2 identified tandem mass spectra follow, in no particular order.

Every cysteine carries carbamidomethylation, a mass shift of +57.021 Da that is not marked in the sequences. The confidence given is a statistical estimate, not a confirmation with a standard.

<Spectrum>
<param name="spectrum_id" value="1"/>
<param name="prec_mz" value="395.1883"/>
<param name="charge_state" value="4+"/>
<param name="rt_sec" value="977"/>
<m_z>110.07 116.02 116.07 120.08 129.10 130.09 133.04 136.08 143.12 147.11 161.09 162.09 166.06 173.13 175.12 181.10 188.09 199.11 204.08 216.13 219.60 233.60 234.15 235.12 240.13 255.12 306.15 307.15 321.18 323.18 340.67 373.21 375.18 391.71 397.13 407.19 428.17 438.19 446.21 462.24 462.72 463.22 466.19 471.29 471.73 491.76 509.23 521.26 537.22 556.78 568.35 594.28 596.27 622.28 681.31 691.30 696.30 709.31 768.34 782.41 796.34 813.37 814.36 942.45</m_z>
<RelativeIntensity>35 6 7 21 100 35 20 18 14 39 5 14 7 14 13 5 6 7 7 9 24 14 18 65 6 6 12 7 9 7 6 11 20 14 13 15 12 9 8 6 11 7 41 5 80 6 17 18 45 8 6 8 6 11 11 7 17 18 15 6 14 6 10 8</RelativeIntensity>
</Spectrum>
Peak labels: 147.11: y1 +K; 234.15: y2 +S; 321.18: y3 +S; 161.09: y3^2; 391.71: y7^2; 942.45: y8 +C; 471.73: y8^2; 521.26: y9^2 +V; 556.78: y10^2 +A; 235.12: b2 +PH; 306.15: b3 +A; 466.19: b4 +C; 233.60: b4^2; 537.22: b5 +A; 129.10: y1-H2O; 130.09: y1-NH3; 216.13: y2-H2O; 462.72: y8-H2O^2; 463.22: y8-NH3^2; 438.19: a4; 509.23: a5; 110.07: H immonium; 120.08: F immonium; 133.04: C(cam) immonium
Plausible peptides:
1. PHACAVCARSFSSK: 0.99
Chemical formula: C65H104N22O20S2
Share of listed intensity explained: 61%

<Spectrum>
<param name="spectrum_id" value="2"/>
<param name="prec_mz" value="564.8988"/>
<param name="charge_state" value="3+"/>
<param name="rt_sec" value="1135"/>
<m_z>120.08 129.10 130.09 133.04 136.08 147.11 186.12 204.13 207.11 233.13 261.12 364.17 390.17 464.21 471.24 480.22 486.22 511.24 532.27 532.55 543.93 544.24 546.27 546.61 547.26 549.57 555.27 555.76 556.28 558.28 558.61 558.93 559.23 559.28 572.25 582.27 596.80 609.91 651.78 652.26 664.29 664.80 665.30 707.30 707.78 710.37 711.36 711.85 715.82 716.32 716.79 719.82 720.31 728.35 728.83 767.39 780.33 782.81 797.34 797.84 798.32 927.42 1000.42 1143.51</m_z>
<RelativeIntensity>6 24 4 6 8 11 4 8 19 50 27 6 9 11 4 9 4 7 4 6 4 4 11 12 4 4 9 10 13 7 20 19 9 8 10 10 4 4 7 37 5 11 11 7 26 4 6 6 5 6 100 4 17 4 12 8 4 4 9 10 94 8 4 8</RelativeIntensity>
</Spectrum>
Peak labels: 147.11: y1 +K; 204.13: y2 +G; 364.17: y3 +C; 511.24: y4 +F; 582.27: y5 +A; 710.37: y6 +K; 767.39: y7 +G; 927.42: y8 +C; 464.21: y8^2; 1143.51: y10 +SE; 572.25: y10^2; 652.26: y11^2 +C; 716.79: y12^2 +E; 798.32: y13^2 +Y; 532.55: y13^3; 261.12: b2 +PY; 390.17: b3 +E; 129.10: y1-H2O; 130.09: y1-NH3; 186.12: y2-H2O; 707.78: y12-H2O^2; 233.13: a2; 120.08: F immonium; 133.04: C(cam) immonium; 136.08: Y immonium
Plausible peptides:
1. PYECSECGKAFCGK: 0.99
Chemical formula: C70H105N19O24S3
Share of listed intensity explained: 61%

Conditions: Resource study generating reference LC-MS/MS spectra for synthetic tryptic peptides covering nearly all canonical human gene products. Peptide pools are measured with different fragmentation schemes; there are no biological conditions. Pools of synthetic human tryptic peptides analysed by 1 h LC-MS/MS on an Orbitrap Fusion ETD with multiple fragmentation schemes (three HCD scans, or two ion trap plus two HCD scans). Sample details: run type: standard. Fragmentation = HCD. No biological sample was used; the peptides were synthesised.